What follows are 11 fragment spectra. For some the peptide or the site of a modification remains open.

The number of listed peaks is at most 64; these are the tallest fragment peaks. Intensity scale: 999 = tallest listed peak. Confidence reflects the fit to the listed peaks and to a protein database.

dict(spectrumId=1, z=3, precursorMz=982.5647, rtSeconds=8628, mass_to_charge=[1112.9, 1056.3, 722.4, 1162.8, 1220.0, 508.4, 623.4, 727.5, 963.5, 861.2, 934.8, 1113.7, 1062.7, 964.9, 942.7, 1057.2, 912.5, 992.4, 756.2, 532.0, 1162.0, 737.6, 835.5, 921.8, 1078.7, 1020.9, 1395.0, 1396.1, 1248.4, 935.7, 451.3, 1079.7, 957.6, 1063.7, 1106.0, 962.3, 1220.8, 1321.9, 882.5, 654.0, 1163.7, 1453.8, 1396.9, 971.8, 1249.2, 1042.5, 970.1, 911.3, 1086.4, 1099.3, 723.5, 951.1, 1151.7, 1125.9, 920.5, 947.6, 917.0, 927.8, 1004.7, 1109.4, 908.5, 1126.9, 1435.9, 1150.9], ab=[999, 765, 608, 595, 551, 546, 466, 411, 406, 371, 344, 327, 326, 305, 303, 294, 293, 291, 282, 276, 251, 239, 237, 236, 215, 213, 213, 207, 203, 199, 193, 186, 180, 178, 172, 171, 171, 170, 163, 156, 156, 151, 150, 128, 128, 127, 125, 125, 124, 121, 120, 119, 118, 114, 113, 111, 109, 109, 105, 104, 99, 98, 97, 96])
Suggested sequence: [+304.2071]-K[+304.2071]PEVPFFGPLFDGAIVN[+0.9840]GK[+304.2071]
Conf.: 0.99
PTMs: a TMTpro tag on the N-terminus, a TMTpro tag on K1, deamidation on N17 and a TMTpro tag on K19 | Calculated monoisotopic mass: 2944.6884 Da | Error: -5.5 ppm
Assignments: b15++ = 1112.9 | b14++ = 1056.3 | y4 = 722.4 | b17++ = 1220.0 | y2 = 508.4 | y3 = 623.4 | b7++ = 727.5 | y7 = 963.5 | b10++ = 861.2 | b11++ = 934.8 | b4 = 1062.7 | y15++ = 942.7 | y16++ or b12++ = 992.4 | b8++ = 756.2 | b4++ = 532.0 | b16++ = 1162.0 | b1 = 737.6 | y5 = 835.5 | y8 = 1078.7 | b13++ = 1020.9 | b18++ = 1248.4 | y1 = 451.3 | y8 isotope = 1079.7 | b4 isotope = 1063.7 | b6++ = 654.0 | b7 = 1453.8 | y4 isotope = 723.5 | y11 or b7-H2O = 1435.9

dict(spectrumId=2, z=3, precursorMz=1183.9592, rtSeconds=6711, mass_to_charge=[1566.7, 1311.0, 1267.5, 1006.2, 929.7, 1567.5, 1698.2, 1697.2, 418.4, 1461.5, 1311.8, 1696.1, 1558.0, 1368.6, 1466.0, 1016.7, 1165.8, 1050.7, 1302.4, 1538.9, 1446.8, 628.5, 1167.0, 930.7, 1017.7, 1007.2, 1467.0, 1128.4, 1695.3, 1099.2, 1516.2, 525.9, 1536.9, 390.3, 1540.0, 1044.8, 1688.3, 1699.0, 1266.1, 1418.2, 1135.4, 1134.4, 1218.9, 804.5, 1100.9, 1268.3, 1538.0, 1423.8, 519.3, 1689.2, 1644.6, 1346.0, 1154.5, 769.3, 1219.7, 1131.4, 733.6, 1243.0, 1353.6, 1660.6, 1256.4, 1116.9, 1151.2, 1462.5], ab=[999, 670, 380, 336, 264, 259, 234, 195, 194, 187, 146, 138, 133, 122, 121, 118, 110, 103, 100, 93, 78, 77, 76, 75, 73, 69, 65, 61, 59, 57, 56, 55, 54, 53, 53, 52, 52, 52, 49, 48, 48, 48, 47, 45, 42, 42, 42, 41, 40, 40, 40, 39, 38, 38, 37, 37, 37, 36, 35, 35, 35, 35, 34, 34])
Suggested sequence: [+304.2071]-LPISVDSPPAAADSN[+0.9840]TTAASNVDK[+304.2071]VQESR
Conf.: 0.60
Other possibilities: [+304.2071]-LPISVDSPPAAADSNTTAASN[+0.9840]VDK[+304.2071]VQESR (prob. 0.25)
Assignments (top candidate): y28++ = 1566.7 | y23++ = 1311.0 | y22++ = 1267.5 | b6 = 929.7 | b1 = 418.4 | y26++ = 1461.5 | y28-H2O++ = 1558.0 | y24++ = 1368.6 | y10 = 1466.0 | b7 = 1016.7 | y7 = 1165.8 | y6 = 1050.7 | y23-H2O++ = 1302.4 | b13 = 1538.9 | b3 = 628.5 | y7 isotope = 1167.0 | b6 isotope = 930.7 | b7 isotope = 1017.7 | y6++ = 525.9 | y11 = 1536.9 | a1 = 390.3 | b13 isotope = 1540.0 | y11 isotope = 1538.0 | b12 = 1423.8 | y4 = 519.3

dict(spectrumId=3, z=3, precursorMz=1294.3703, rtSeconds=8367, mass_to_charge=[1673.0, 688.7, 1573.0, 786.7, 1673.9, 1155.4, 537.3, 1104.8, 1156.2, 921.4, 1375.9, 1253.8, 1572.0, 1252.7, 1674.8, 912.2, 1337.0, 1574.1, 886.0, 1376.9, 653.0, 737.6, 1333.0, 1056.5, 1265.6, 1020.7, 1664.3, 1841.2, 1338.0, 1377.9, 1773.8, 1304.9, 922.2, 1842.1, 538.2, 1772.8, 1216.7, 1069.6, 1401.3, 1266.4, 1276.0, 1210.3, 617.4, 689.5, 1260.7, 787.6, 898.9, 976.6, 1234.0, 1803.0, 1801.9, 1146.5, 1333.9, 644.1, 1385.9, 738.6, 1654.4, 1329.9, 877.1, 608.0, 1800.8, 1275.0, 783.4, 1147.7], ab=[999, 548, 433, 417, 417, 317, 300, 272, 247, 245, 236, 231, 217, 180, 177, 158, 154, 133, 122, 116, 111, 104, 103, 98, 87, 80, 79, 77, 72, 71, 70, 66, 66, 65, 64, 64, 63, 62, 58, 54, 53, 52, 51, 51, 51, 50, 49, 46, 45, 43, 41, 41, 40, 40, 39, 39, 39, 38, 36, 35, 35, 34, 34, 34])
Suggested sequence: no reliable match

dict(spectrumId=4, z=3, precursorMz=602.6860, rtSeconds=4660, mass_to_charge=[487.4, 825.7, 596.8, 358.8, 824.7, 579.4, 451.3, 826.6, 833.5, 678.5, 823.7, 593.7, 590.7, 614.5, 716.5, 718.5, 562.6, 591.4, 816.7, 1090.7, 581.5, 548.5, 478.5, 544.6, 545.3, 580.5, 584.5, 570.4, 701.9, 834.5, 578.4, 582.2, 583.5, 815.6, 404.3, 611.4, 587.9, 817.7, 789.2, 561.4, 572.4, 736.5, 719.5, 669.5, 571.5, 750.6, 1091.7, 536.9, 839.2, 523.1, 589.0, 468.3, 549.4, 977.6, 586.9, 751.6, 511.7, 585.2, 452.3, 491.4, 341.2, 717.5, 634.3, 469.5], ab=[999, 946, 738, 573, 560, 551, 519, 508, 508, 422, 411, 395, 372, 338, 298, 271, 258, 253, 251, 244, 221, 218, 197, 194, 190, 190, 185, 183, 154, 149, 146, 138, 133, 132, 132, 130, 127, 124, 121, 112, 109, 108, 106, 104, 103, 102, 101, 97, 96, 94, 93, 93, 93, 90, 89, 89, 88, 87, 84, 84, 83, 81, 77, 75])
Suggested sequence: [+304.2071]-VSVQN[+0.9840]GSIHQK[+304.2071]
Conf.: 0.95
PTMs: a TMTpro tag on the N-terminus, deamidation on N5 and a TMTpro tag on K11 | Calculated monoisotopic mass: 1805.0292 Da | Error: +3.8 ppm
Assignments: y6++ = 487.4 | prec-H2O+++ = 596.8 | y3++ = 358.8 | y2 = 579.4 | y1 = 451.3 | b5 = 833.5 | b10++ = 678.5 | b9++ = 614.5 | y3 = 716.5 | b4 = 718.5 | b8 = 1090.7 | y2 isotope = 580.5 | y10++ = 701.9 | b5 isotope = 834.5 | b1 = 404.3 | y2-H2O = 561.4 | b3-H2O = 572.4 | b4 isotope = 719.5 | b10-H2O++ = 669.5 | b8 isotope = 1091.7 | b7 = 977.6 | y1 isotope = 452.3 | b2 = 491.4 | y3 isotope = 717.5

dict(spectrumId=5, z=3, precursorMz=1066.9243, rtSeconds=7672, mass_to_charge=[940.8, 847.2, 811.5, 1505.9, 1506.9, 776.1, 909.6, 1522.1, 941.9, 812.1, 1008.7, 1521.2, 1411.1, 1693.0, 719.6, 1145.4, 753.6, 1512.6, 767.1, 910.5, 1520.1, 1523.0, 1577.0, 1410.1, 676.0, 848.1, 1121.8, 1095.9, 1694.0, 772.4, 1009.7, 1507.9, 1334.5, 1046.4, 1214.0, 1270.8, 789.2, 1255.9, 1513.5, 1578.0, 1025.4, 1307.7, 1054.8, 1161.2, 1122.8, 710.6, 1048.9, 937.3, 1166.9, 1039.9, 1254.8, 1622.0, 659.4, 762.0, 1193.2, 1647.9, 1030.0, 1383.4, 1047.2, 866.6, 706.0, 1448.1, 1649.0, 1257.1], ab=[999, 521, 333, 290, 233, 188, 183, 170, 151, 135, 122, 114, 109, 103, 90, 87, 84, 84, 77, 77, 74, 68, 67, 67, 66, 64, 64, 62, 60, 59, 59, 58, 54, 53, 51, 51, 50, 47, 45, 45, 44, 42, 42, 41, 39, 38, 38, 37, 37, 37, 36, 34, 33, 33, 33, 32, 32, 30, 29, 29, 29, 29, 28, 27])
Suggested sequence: [+304.2071]-EK[+304.2071]PEEESLAAPTWLVHLQQVER isolated at M+1
Conf.: 0.99
PTMs: a TMTpro tag on the N-terminus and a TMTpro tag on K2 | Calculated monoisotopic mass: 3196.7378 Da
Assignments: b10++ or b17+++ = 847.2 | b9++ = 811.5 | y12 = 1505.9 | y12 isotope = 1506.9 | b8++ = 776.1 | y7 = 909.6 | y8 = 1008.7 | b10 = 1693.0 | b7++ = 719.6 | b15++ = 1145.4 | y12++ = 753.6 | b21++ = 1512.6 | y7 isotope = 910.5 | y13 = 1577.0 | b6++ = 676.0 | y9 = 1121.8 | b14++ = 1095.9 | b10 isotope = 1694.0 | y6 = 772.4 | y8 isotope = 1009.7 | b18++ = 1334.5 | y13++ = 789.2 | y13 isotope = 1578.0 | y9 isotope = 1122.8 | b9 = 1622.0 | y5 = 659.4 | y14 = 1647.9 | b2 = 866.6 | b20++ = 1448.1 | y14 isotope = 1649.0

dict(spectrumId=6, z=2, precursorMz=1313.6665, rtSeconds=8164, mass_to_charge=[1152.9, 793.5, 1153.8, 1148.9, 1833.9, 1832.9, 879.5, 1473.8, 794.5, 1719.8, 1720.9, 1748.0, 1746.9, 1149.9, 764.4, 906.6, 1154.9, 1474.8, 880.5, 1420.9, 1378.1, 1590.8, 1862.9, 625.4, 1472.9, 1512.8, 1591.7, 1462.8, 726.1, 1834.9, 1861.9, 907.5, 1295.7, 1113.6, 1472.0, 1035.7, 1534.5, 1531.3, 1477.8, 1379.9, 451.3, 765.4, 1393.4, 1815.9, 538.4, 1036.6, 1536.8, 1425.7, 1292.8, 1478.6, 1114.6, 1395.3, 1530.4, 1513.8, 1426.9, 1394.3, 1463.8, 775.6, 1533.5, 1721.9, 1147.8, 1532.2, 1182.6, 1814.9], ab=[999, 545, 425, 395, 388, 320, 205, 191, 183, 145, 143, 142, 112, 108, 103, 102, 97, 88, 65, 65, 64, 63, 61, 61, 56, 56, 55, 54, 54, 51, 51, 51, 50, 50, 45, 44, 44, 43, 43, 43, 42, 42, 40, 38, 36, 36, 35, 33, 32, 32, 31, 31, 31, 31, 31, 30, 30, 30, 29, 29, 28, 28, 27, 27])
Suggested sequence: [+304.2071]-SGSLDDSFSDFQELPASSK[+304.2071] isolated at M+1
Conf.: 0.90
PTMs: a TMTpro tag on the N-terminus and a TMTpro tag on K19 | Calculated monoisotopic mass: 2624.3103 Da
Assignments: y5 = 793.5 | b14 isotope = 1833.9 | b14 = 1832.9 | b6 = 879.5 | y5 isotope = 794.5 | b13 = 1719.8 | b13 isotope = 1720.9 | y13 isotope = 1748.0 | y13 = 1746.9 | b5 = 764.4 | y6 = 906.6 | b6 isotope = 880.5 | b12 = 1590.8 | y14 isotope = 1862.9 | y3 = 625.4 | y11 = 1512.8 | b12 isotope = 1591.7 | b11 = 1462.8 | y14 = 1861.9 | y6 isotope = 907.5 | b8 = 1113.6 | y7 = 1035.7 | y1 = 451.3 | b5 isotope = 765.4 | b14-NH3 = 1815.9 | y2 = 538.4 | y7 isotope = 1036.6 | y10 = 1425.7 | y9-H2O = 1292.8 | b8 isotope = 1114.6 | y11 isotope = 1513.8 | b11 isotope = 1463.8 | y5-H2O = 775.6 | b9-H2O = 1182.6 | b14-H2O = 1814.9

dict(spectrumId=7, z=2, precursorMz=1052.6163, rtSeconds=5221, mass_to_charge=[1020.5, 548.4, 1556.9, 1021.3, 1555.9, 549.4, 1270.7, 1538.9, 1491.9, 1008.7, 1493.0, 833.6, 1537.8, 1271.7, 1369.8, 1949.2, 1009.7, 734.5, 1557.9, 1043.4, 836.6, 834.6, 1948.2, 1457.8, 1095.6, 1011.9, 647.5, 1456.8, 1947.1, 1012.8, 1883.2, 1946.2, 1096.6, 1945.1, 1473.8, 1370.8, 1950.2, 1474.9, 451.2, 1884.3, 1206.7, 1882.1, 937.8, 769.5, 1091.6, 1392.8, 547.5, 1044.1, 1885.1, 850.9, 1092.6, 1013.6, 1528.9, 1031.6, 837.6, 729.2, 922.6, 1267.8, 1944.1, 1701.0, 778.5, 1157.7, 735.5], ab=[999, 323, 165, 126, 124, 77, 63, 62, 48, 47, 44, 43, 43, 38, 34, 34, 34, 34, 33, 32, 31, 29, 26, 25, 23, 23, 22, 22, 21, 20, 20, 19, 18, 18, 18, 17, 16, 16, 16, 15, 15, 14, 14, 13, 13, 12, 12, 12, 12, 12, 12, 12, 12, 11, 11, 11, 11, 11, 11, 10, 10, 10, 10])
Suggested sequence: [+304.2071]-VK[+304.2071]GDM[+15.9949]DVSVPK[+304.2071] isolated at M+1
Conf.: 0.99
PTMs: a TMTpro tag on the N-terminus, a TMTpro tag on K2, oxidation on M5 and a TMTpro tag on K11 | Calculated monoisotopic mass: 2102.2227 Da
Assignments: y2 = 548.4 | b9 = 1555.9 | y2 isotope = 549.4 | b6 = 1270.7 | b9-NH3 = 1538.9 | b4 = 1008.7 | y5 = 833.6 | b9-H2O = 1537.8 | b6 isotope = 1271.7 | b7 = 1369.8 | b4 isotope = 1009.7 | y4 = 734.5 | b2 = 836.6 | y5 isotope = 834.6 | y7 = 1095.6 | y3 = 647.5 | b8 = 1456.8 | y7 isotope = 1096.6 | b7 isotope = 1370.8 | b2 isotope = 837.6 | y4 isotope = 735.5

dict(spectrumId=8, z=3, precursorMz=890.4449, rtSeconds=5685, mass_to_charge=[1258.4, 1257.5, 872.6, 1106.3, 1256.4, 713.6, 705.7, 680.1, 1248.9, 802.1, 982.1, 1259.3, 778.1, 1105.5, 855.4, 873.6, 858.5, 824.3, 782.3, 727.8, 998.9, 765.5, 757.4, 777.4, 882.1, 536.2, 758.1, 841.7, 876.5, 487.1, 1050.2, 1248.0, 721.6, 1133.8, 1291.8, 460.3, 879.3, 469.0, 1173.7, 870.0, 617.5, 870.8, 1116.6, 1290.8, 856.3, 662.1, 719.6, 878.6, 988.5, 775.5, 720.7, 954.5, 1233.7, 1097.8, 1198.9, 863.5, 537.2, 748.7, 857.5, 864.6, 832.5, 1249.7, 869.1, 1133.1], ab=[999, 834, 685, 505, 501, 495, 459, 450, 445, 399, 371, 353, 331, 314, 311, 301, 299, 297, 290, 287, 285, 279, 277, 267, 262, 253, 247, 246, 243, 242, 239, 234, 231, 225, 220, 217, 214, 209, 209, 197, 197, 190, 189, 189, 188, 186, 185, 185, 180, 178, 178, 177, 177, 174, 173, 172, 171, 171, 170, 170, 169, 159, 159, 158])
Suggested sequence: [+304.2071]-DVLQAAAAEHQDQGQEVN[+0.9840]GEVR
Conf.: 0.65
Other possibilities: [+304.2071]-DVLQAAAAEHQDQGQ[+0.9840]EVNGEVR (prob. 0.30)
The doubt is over which residue is modified.
Assignments (top candidate): y19+++ or y12++ = 680.1 | b18++ = 1105.5 | b12++ = 777.4 | b13++ = 841.7 | b21++ = 1248.0 | y4 = 460.3 | b9 = 1173.7 | b14++ = 870.0 | y10 or y21-H2O++ = 1116.6 | y9 = 988.5 | b20++ = 1198.9 | y13++ = 748.7

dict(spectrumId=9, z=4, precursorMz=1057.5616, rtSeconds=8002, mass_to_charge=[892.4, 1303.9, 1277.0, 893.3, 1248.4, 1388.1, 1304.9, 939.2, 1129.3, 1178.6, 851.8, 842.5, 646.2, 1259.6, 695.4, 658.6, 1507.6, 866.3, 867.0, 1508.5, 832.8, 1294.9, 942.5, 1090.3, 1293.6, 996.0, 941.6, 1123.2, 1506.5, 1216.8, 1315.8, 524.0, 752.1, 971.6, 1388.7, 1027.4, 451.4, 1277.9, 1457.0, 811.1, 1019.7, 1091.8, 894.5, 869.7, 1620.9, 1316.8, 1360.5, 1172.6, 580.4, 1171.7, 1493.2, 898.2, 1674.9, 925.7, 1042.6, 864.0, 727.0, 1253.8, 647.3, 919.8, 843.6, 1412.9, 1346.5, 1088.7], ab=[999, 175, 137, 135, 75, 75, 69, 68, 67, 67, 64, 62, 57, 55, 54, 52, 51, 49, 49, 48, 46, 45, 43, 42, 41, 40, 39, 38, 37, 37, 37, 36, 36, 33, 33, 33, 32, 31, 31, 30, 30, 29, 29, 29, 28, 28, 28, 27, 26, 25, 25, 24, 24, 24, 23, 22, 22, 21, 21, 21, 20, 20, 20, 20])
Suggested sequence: [+304.2071]-VELPSEEQVSGSQGPSEEK[+304.2071]PAPLATEVFDEK[+304.2071] isolated at M+1
Conf.: 0.65
Other possibilities: [+304.2071]-VELPSEEQVSGSQ[+0.9840]GPSEEK[+304.2071]PAPLATEVFDEK[+304.2071] (prob. 0.15)
The extra dalton could be deamidation or an isotope peak.
Assignments (top candidate): b19++ = 1303.9 | y18++ = 1277.0 | y17++ = 1248.4 | y4 = 842.5 | y3 = 695.4 | b8 = 1216.8 | b9 = 1315.8 | y1 = 451.4 | y12 = 1620.9 | b9 isotope = 1316.8 | y2 = 580.4 | y7 = 1171.7 | b13 = 1674.9 | y4 isotope = 843.6 | y21++ = 1412.9 | b7 = 1088.7

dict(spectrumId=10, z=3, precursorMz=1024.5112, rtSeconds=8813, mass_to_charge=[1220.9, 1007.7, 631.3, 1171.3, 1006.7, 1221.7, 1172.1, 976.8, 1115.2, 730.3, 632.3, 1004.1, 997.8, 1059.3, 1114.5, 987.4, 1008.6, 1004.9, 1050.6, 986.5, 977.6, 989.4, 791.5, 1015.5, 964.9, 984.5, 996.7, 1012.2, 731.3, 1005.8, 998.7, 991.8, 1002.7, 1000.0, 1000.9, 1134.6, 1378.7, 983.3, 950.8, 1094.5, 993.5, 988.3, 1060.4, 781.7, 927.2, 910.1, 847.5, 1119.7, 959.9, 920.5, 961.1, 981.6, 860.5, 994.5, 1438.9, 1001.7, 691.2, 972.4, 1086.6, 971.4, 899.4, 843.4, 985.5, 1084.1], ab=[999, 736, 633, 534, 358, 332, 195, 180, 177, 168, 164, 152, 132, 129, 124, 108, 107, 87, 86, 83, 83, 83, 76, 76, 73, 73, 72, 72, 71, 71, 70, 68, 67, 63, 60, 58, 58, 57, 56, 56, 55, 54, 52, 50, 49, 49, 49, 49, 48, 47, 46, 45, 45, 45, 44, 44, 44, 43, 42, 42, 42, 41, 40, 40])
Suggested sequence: [+304.2071]-ESVVQMGVLMSEEEVFELVPDDER isolated at M+1
Conf.: 0.90
PTMs: a TMTpro tag on the N-terminus | Calculated monoisotopic mass: 3069.4847 Da
Assignments: b19++ = 1220.9 | y5 = 631.3 | b18++ = 1171.3 | b15++ = 976.8 | y6 = 730.3 | y5 isotope = 632.3 | b17++ = 1114.5 | y6 isotope = 731.3 | b8 = 1134.6 | b10 = 1378.7 | b5 = 847.5 | y9 = 1119.7 | y8 = 972.4 | y7 = 843.4

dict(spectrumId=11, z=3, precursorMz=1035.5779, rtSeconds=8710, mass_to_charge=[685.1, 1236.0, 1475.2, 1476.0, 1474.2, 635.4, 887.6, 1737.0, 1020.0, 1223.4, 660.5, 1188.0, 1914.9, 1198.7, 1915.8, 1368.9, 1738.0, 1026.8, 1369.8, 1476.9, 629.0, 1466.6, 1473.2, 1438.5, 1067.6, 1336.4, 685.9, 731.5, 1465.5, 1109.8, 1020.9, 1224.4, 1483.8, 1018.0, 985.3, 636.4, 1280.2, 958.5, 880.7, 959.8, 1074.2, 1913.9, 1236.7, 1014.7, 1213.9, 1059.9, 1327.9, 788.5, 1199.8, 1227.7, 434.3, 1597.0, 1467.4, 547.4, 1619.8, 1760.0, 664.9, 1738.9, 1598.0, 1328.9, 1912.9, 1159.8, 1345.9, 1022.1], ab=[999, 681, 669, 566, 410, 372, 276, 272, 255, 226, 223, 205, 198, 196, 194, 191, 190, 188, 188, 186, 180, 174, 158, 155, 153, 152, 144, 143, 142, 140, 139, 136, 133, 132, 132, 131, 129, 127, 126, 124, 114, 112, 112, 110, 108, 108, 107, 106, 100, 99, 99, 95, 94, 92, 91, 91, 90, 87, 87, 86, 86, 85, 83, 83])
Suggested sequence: [+304.2071]-ELLGHK[+304.2071]IFGMIFSMVLC[+57.0215]C[+57.0215]AIR isolated at M+1
Conf.: 0.15
Other possibilities: [+304.2071]-EPRTHLAYALDLGSSPVPSSTAPK[+304.2071] isolated at M+2 (prob. 0.15)
The fragments do not clearly separate these candidates.
Assignments (top candidate): y11++ = 685.1 | b3 = 660.5 | y10++ = 629.0 | b20++ = 1465.5 | b1 = 434.3 | b2 = 547.4

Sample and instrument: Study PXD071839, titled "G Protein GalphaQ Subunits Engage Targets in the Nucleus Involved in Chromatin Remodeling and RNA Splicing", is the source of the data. The sample material stems from Homo sapiens. Biotin labeling (500 µM, 1 h), streptavidin pulldown, on-bead trypsin digestion, TMT10plex labeling, high-pH reversed-phase fractionation into 8 fractions; nano-LC C18 on Orbitrap Fusion with multinotch SPS-MS3; Proteome Discoverer 2.4. Sample conditions: strain: HEK293A; material: cells; extract: streptavidin pulldown of biotinylated proteins; multiplexed conditions: Galphaq(Q209L)-TurboID, Galphaq(wild type)-TurboID, TurboID-CaaX control. Protease: trypsin. The mass spectrometer used was Orbitrap Fusion, with CID as the fragmentation method. The fragment scans are low resolution (about ±0.5 m/z).